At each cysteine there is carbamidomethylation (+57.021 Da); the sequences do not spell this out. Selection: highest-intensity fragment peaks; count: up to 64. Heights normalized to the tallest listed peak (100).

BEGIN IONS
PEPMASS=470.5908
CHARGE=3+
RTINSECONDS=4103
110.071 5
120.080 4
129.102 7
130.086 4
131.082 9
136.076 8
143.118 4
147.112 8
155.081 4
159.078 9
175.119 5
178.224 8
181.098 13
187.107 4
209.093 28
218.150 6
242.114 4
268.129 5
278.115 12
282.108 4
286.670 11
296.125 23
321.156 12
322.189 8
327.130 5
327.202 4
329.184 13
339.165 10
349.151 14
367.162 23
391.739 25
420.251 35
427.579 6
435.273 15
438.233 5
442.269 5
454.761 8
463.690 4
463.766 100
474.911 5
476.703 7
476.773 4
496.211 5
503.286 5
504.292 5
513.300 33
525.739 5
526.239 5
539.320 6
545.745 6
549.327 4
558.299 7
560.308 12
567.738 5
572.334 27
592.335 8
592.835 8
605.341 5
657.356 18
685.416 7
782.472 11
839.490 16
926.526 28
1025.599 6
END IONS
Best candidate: EPSAVSGPLHLFR
Probability correct: 99%
PTMs: none; Formula: C64H100N18O18; Theoretical neutral mass: 1408.7463 Da; Precursor error: +3.0 ppm; Cleavages seen: 11 of 12; Precursor neutral mass: 1408.751 Da
Identified fragments: immonium H 110.071; immonium F 120.080; SA-CO internal 131.082; GP internal 155.081; SA internal 159.078; y(1) 175.119; VS internal 187.107; b(2)-H2O 209.093; SGP internal 242.114; y(4)++ 286.670; b(3)-H2O 296.125; y(2) 322.189; b(4)-H2O 367.162; y(6)++ 391.739; y(7)++ 420.251; y(12)+++ 427.579; y(3) 435.273; y(8)-H2O++ 454.761; y(8)++ 463.766; y(9)-H2O++ 504.292; y(9)++ 513.300; y(4) 572.334; y(11)++ 592.335; y(11)++ 13C 592.835; y(5) 685.416; y(6) 782.472; y(7) 839.490; y(8) 926.526; y(9) 1025.599

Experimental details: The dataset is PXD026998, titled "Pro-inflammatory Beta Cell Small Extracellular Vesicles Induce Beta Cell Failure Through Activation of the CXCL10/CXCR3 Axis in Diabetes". The sample was sourced from Mus musculus. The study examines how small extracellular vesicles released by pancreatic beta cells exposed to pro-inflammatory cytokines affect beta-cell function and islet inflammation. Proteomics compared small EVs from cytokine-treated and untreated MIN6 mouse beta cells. Sample details: strain: MIN6; material: small extracellular vesicles from beta cells. Digest: trypsin. Fragmentation: HCD; instrument: Orbitrap Fusion Lumos.